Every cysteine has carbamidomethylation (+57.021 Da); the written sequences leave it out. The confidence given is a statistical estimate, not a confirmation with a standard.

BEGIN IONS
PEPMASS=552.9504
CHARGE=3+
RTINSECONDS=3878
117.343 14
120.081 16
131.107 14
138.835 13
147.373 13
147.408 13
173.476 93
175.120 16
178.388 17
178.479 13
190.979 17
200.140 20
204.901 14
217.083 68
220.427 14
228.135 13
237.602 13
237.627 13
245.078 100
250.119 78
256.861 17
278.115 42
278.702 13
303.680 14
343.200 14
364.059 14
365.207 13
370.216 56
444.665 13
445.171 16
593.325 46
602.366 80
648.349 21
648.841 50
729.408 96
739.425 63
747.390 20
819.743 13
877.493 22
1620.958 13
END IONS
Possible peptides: {"DEVQAFDLHGTAVVR": "90%"}
Modifications: none | Theoretical neutral mass: 1655.8267 Da | Matched intensity: 45% | Bonds covered: 5 of 14 | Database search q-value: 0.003 | Residues the ladder does not order: D1-E2, V3-Q4, A5-L8, G10-V14
Interpreted peaks: y1 at 175.120, y6 at 602.366, y7 at 739.425, y7(2+) at 370.216, y11(2+) at 593.325, b2 at 245.078, y12-H2O(2+) at 648.349, y12-NH3(2+) at 648.841, a2 at 217.083, internal VQ-CO at 200.140, internal VQ at 228.135, imm. F at 120.081

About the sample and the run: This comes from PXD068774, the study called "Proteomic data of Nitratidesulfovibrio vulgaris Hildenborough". Sample: Nitratidesulfovibrio vulgaris str. Hildenborough. Recorded for this sample: strain: Hildenborough DSM 644; material: whole cell pellet; treatment: no sulfamethoxazole; dose: 0 µM; medium: hydrogen, acetate, sulfate; time: day 31, late stationary phase; extract: tryptic digest of crude extract. The proteins were cleaved with trypsin. Setup: Orbitrap Fusion, HCD.